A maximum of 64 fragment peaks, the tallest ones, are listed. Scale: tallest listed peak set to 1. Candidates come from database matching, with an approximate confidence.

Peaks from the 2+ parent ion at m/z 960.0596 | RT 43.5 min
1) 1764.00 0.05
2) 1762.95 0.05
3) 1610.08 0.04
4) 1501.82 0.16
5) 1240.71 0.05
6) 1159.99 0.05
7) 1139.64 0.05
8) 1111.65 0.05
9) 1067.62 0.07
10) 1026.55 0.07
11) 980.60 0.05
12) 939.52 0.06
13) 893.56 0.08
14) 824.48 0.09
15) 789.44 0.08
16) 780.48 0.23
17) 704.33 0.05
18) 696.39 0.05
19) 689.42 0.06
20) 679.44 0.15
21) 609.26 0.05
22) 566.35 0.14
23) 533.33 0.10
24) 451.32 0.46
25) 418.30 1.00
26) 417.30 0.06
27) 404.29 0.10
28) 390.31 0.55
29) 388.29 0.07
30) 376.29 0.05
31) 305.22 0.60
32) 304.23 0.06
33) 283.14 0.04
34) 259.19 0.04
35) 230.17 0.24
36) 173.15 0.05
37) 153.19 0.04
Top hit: [TMTpro]-LPSSYSSLTLDK[TMTpro]
Certainty: high
Modified residues: a TMTpro tag on the N-terminus and a TMTpro tag on K12; Molecular formula: C74[13C]14H145N15[15N]4O27; Calculated mass: 1918.0908 Da; Share of listed intensity explained: 73%; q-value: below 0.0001; From protein: Rho GTPase-activating protein 32 (Arhgap32, Q811P8); Protein positions: 1086-1097; Protein's organism: Mus musculus; Neutral mass: 1918.105 Da; Stretches of unproven order: P2-S4
Peak annotations: 305.22 is intact tag, 390.31 is a1, 418.30 is b1, 451.32 is y1, 566.35 is y2, 609.26 is internal-PSSYSS, 679.44 is y3, 689.42 is b4, 780.48 is y4, 893.56 is y5, 939.52 is b6, 980.60 is y6, 1026.55 is b7, 1067.62 is y7, 1139.64 is b8, 1501.82 is y11

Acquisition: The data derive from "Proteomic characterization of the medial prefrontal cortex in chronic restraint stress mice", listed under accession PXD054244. The sample derives from Mus musculus. Sample details: material: medial prefrontal cortex. The sample was digested using trypsin. Instrument for these spectra: Orbitrap Fusion Lumos.